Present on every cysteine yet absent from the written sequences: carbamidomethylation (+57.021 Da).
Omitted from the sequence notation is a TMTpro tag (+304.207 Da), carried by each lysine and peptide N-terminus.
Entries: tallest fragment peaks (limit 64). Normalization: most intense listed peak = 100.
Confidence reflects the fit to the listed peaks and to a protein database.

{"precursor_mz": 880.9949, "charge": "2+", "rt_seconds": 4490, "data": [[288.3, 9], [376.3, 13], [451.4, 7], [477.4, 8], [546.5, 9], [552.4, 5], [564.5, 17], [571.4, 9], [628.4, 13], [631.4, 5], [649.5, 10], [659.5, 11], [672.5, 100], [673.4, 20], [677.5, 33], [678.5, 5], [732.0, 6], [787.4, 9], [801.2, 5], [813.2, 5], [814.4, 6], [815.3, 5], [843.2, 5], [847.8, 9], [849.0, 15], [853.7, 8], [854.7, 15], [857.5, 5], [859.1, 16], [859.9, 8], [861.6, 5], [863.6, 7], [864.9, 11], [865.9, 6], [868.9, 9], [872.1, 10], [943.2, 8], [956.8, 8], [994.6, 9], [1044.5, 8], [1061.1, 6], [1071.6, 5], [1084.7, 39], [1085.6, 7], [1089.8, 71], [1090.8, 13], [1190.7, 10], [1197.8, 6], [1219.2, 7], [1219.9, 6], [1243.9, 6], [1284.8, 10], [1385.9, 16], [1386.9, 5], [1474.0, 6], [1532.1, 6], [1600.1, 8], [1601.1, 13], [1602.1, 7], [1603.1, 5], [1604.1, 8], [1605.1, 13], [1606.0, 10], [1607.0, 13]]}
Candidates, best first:
1. ATSLPSLDTPGELR (confidence 99%)
Modified residues: only the fixed ones | Precursor error: +6.3 ppm | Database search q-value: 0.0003 | Protein: Docking protein 3 (DOK3, Q7L591) | Position in protein: 328-341 | Organism: Homo sapiens | Order not fixed by the main ion series: P5-S6, P10-E12, L13-R14
Fragment matches: 288.3 = y2; 376.3 = b1; 477.4 = b2; 546.5 = b3-H2O; 564.5 = b3; 571.4 = y5; 649.5 = a4; 659.5 = b4-H2O; 672.5 = y6; 673.4 = y6 13C; 677.5 = b4; 678.5 = b4 13C; 787.4 = y7; 861.6 = b6; 872.1 = p-H2O²⁺; 956.8 = b7-H2O; 1071.6 = b8-H2O; 1084.7 = y10; 1085.6 = y10 13C; 1089.8 = b8; 1090.8 = b8 13C; 1190.7 = b9; 1197.8 = y11; 1284.8 = y12; 1385.9 = y13; 1386.9 = y13 13C; 1474.0 = b12

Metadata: Sampled organism(s): Homo sapiens. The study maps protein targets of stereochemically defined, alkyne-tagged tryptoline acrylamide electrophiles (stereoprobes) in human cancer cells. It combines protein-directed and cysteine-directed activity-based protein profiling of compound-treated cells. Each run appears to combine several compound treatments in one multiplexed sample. Sample details: strain: Ramos; material: cells. The enzyme used for digestion was trypsin. Ion dissociation was performed by CID. Fragment masses are of low resolution, good to about 0.5 m/z.